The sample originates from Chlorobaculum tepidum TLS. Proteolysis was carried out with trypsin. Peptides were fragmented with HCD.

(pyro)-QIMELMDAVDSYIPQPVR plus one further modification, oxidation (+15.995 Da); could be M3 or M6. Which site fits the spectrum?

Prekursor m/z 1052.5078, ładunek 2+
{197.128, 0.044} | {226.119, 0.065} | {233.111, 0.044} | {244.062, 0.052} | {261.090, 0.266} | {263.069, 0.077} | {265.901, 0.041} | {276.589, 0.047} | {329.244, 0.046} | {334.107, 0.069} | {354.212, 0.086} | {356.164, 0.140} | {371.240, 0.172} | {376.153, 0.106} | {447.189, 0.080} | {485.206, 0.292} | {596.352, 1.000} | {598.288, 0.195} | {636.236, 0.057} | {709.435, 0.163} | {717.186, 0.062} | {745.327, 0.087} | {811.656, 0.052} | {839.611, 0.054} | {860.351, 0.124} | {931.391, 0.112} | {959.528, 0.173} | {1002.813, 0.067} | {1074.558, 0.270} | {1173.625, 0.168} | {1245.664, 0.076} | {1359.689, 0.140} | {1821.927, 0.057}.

Supporting ion data: b(3) at 356.164, b(4) at 485.206 and b(5) at 598.288. Fit: M6, not M3. Answer: M6 ((pyro)-QIMELM(ox)DAVDSYIPQPVR).

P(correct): 99%
What each peak is: 197.128 -> a(2); 226.119 -> internal PQ; 261.090 -> internal ME; 263.069 -> internal M(ox)D; 334.107 -> internal M(ox)DA; 354.212 -> y(3)-NH3; 356.164 -> b(3); 371.240 -> y(3); 376.153 -> internal LM(ox)D; 447.189 -> internal LM(ox)DA; 485.206 -> b(4); 596.352 -> y(5); 598.288 -> b(5); 709.435 -> y(6); 745.327 -> b(6); 860.351 -> b(7); 931.391 -> b(8); 959.528 -> y(8); 1074.558 -> y(9); 1173.625 -> y(10); 1359.689 -> y(12)